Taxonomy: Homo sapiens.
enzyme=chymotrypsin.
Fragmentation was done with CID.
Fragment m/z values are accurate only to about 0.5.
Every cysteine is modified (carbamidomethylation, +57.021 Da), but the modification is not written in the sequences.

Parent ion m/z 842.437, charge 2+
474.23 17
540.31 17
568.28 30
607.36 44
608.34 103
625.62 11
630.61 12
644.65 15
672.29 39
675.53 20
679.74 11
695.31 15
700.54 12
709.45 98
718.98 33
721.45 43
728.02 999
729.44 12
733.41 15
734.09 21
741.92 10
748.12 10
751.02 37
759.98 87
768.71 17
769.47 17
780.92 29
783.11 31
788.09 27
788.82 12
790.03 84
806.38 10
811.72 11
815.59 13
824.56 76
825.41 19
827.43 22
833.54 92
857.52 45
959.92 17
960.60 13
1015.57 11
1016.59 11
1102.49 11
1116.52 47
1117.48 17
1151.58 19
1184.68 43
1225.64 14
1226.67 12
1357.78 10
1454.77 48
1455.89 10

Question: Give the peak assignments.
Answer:
| m/z | ion |
|---|---|
| 709.45 | b8-NH3 |
| 718.98 | y15-H2O++ |
| 728.02 | y15++ |
| 783.11 | y16-H2O++ |
| 790.03 | b16++ |
| 827.43 | b9 |
| 833.54 | precursor-H2O++ |
| 857.52 | y8 |
| 1454.77 | y15 |
| 1455.89 | y15 isotope |

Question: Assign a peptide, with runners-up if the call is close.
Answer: TQPPSASGTPGQRVTIS
Confidence in the match: 99%
Alternative assignments: none

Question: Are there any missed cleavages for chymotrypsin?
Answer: No missed sites.

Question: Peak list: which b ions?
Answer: b9 and b16.

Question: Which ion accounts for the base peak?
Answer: The signal at m/z 728.02 is annotated y15++: the last 15 residues (PPSASGTPGQRVTIS), charge 2+.

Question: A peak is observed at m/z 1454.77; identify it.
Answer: That's y15 at m/z 1454.77, in other words the last 15 residues (PPSASGTPGQRVTIS), charge 1+.